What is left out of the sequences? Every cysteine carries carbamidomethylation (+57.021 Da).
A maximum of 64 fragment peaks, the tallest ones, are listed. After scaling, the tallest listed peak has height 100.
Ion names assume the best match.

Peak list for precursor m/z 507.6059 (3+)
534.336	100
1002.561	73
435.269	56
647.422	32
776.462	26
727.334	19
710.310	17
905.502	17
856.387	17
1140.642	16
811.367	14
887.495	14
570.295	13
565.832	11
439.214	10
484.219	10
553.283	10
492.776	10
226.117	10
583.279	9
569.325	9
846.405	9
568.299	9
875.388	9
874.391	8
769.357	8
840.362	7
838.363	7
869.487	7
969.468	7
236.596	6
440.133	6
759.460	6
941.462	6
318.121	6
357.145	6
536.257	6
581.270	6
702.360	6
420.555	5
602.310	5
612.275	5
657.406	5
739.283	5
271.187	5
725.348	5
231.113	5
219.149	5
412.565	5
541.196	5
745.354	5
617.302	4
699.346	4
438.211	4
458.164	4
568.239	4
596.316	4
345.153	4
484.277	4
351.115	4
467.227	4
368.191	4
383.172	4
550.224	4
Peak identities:
| m/z | ion |
|---|---|
| 435.27 | y(3) +FLR |
| 534.34 | y(4) +V |
| 647.42 | y(5) +I |
| 776.46 | y(6) +E |
| 905.50 | y(7) +E |
| 1002.56 | y(8) +P |
| 565.83 | y(9)++ +K |
| 745.35 | b(6) |
| 874.39 | b(7) +E |
| 617.30 | b(10)++ +IVF |
| 887.50 | y(7)-H2O |
| 492.78 | y(8)-H2O++ |
| 727.33 | b(6)-H2O |
| 856.39 | b(7)-H2O |
| 969.47 | b(8)-H2O |
| 568.30 | internal PEEIV |
| 875.39 | b(7) isotope |
Putative peptide: EFNKPEEIVFLR
Confidence: 99%
Alternative assignments: nothing close
Modified residues: none
Theoretical neutral mass: 1519.8035 Da
Precursor error: -5.0 ppm
Share of listed intensity explained: 57%
Bond coverage: 8 of 11
Observed mass: 1519.796 Da
Residues whose order the peaks leave open: E1-N3, L11-R12

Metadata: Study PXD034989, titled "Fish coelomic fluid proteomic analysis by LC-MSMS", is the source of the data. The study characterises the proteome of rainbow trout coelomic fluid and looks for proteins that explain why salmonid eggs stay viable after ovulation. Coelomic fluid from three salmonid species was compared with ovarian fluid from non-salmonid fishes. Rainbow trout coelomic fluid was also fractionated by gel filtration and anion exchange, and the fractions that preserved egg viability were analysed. Digested with trypsin. The peptides were measured on timsTOF Pro.